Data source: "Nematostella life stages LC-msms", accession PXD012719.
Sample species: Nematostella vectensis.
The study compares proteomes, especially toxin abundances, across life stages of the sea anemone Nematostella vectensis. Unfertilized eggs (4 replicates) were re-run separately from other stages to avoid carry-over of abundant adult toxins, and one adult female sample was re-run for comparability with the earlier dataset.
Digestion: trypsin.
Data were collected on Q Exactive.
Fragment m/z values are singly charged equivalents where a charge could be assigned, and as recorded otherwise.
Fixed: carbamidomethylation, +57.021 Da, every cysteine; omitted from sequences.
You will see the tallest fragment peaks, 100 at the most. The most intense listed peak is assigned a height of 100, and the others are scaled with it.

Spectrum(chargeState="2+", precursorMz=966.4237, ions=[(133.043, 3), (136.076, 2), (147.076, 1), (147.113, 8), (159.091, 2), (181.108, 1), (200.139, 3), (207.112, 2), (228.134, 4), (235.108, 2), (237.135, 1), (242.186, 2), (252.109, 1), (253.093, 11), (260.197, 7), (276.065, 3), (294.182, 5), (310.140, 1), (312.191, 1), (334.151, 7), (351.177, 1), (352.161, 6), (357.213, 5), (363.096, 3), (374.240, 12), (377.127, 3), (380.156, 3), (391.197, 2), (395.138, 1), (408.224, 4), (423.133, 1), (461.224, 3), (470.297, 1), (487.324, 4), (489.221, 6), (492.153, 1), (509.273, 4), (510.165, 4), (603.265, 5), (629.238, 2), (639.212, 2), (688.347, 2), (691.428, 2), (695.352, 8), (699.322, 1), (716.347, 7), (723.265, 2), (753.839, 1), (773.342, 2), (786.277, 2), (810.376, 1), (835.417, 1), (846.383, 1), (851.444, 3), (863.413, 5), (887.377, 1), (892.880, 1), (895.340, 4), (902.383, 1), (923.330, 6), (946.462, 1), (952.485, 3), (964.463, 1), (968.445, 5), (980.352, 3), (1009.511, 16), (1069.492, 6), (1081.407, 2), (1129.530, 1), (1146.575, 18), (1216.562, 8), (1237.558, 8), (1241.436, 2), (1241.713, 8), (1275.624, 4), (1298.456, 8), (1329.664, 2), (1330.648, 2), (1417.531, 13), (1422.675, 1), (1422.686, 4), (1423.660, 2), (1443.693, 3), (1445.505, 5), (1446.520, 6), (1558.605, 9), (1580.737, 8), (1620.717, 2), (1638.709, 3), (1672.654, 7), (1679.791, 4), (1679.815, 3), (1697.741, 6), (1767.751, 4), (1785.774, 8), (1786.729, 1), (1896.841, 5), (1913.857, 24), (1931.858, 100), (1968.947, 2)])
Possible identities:
  FSCDFEHGTCGFINLK	near certain
Mods: only the fixed ones
Mass error: -0.7 ppm
Order not shown by the fragments: F1-S2
Labelled peaks:
147.113,y1
260.197,y2
374.240,y3
487.324,y4
851.444,y7
952.485,y8
1009.511,y9
1146.575,y10
1275.624,y11
1422.686,y12
1697.741,y14
235.108,b2
395.138,b3
510.165,b4
786.277,b6
923.330,b7
980.352,b8
1081.407,b9
1241.436,b10
1298.456,b11
723.265,b12²⁺
1558.605,b13
1672.654,b14
242.186,y2-H2O
357.213,y3-NH3
470.297,y4-NH3
377.127,b3-H2O
492.153,b4-H2O
207.112,a2
895.340,a7
363.096,int SCD
423.133,int CDF
133.043,immonium C(cam)